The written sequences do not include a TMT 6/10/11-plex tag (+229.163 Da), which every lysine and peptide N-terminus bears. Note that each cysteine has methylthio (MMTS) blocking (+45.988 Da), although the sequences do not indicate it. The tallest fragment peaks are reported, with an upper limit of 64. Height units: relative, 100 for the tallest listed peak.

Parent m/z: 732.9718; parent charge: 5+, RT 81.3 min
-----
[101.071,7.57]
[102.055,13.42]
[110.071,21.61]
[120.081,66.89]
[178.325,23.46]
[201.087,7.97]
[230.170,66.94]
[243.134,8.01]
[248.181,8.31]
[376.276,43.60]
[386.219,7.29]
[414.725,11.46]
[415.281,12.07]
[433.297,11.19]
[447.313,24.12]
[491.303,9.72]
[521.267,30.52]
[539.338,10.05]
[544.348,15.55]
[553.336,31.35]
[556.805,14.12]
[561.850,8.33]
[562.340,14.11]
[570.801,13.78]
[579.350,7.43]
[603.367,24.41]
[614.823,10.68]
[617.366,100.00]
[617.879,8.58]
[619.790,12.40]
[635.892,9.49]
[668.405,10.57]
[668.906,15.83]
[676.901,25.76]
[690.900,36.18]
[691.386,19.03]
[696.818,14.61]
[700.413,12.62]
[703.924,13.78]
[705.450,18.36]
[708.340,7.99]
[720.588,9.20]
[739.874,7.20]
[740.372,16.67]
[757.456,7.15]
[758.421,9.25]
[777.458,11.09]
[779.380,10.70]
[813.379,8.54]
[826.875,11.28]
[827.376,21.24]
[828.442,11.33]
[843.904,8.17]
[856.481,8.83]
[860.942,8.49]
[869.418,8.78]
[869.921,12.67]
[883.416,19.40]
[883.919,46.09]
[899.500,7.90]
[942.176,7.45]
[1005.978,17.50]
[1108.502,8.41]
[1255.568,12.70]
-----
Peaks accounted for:
376.28: y1
433.30: y2
562.34: y3
691.39: y4
828.44: y5
414.73: y5^2
614.82: y9^2
779.38: y12^2
843.90: y13^2
739.87: b8^2
101.07: Imm-Q
102.06: Imm-E
110.07: Imm-H
230.17: tag ion
Best hit: QVEQEKCELQAALEEAEASLEHEEGK, tentative; or QVEQEKCEIQAALEEAEASLEHEEGK, tentative
The I/L forms fit the peaks equally well.

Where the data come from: organism=Mus musculus. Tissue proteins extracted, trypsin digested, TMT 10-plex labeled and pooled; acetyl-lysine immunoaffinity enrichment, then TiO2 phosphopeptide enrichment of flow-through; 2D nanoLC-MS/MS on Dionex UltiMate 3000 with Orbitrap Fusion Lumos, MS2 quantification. Sample details: strain: C57BL/6J; material: quadriceps muscle; extract: TiO2 phosphopeptide enrichment (acetyl-lysine flow-through); sex: female; mixed groups: young, aged, aged + Corylin, pooled reference. Protein cleavage by trypsin. Measured on Orbitrap Fusion Lumos.